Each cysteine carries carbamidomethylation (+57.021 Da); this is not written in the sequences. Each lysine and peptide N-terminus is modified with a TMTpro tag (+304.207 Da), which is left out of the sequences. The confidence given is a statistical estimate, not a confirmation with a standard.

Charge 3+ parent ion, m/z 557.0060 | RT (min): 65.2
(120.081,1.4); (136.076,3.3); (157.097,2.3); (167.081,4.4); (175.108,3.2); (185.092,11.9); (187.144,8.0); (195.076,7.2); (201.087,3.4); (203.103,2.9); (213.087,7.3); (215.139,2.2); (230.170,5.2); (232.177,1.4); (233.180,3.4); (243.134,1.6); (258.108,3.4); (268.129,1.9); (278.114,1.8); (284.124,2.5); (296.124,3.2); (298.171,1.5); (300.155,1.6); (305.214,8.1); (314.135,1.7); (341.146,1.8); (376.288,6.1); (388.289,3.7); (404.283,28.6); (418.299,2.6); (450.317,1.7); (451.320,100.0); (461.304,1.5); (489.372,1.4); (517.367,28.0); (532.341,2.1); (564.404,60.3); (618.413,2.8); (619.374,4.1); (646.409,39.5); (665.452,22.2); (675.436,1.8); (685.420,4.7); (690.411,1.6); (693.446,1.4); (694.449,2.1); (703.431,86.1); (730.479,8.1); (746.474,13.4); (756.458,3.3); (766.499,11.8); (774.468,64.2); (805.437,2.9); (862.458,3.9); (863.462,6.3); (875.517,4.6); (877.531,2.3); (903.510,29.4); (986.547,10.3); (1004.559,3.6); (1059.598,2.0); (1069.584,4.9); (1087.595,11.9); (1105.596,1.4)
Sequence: VLEGAETTLK [very high]
Chemical formula: C62[13C]14H131N13[15N]4O23 | Theoretical neutral mass: 1667.9955 Da | Error: +0.4 ppm | Intensity explained: 86% | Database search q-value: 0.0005 | From protein: Haloacid dehalogenase-like hydrolase domain-containing protein 3 (Hdhd3, A6J7V3) | Species: Rattus norvegicus | Observed mass: 1667.996 Da
Assignments: 451.32 y(1); 564.40 y(2); 665.45 y(3); 766.50 y(4); 404.28 b(1); 517.37 b(2); 646.41 b(3); 703.43 b(4); 774.47 b(5); 903.51 b(6); 1004.56 b(7); 1105.60 b(8); 877.53 y(5)-H2O; 685.42 b(4)-H2O; 756.46 b(5)-H2O; 986.55 b(7)-H2O; 1087.60 b(8)-H2O; 376.29 a(1); 489.37 a(2); 618.41 a(3); 675.44 a(4); 746.47 a(5); 875.52 a(6); 175.11 int. TT-CO; 185.09 int. TT-H2O; 187.14 int. TL-CO; 201.09 int. AE; 203.10 int. TT; 215.14 int. TL; 243.13 int. LE; 258.11 int. EGA; 300.16 int. LEG; 305.21 intact tag

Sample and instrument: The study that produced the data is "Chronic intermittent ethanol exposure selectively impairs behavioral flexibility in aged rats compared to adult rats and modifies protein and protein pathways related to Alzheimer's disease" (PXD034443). Sample origin: Rattus norvegicus. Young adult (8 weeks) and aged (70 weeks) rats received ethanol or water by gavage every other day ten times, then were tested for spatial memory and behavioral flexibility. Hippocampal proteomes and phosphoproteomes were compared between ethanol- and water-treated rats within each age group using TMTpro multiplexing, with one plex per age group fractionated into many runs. Experimental condition: material: hippocampus; time: aged (70 weeks old at start); tmt mix: ethanol gavage and water gavage rats; fraction: 2. For digestion, trypsin was used. The peptides were measured on Q Exactive HF.